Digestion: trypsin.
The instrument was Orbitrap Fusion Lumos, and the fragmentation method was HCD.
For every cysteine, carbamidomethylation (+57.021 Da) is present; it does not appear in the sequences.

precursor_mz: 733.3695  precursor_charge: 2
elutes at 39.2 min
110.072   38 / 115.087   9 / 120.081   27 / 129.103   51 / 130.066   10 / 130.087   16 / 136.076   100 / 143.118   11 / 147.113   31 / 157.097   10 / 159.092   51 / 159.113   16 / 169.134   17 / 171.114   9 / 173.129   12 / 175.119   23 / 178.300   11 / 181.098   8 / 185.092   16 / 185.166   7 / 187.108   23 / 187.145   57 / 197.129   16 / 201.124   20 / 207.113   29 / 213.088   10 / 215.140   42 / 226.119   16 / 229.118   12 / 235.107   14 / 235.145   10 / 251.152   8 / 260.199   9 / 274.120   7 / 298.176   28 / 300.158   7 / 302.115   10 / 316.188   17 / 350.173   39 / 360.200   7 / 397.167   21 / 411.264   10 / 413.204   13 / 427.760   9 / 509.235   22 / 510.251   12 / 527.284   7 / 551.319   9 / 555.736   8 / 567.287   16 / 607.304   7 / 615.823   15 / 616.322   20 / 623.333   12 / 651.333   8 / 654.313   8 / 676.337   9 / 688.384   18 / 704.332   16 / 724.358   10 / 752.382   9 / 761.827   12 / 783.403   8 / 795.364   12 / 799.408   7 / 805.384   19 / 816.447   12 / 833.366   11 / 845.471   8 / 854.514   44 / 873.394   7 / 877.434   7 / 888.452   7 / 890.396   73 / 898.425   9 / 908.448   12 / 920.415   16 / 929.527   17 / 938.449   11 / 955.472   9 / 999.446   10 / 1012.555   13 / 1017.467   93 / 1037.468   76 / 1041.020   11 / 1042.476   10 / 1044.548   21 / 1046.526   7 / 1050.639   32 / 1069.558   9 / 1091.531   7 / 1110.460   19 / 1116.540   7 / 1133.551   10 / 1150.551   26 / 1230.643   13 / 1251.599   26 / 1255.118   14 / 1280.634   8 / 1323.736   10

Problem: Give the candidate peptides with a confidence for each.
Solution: TLTLFGENTEQGR - almost certain

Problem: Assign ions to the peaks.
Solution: 120.081 imm(F); 175.119 y1; 187.145 a2; 197.129 b2-18; 215.140 b2; 298.176 b3-18; 316.188 b3; 360.200 y3; 411.264 b4-18; 704.332 y6; 724.358 precursor-18^2; 890.396 y8; 1037.468 y9; 1150.551 y10; 1251.599 y11

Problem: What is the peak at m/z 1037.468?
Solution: The m/z 1037.468 peak is y9, meaning the last 9 residues (FGENTEQGR), charge 1+.

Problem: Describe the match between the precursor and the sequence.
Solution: Taking 733.3677 as the calculated m/z, the error equals +2.4 ppm.

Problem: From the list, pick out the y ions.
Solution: y1, y3, y6, y8, y9, y10 and y11.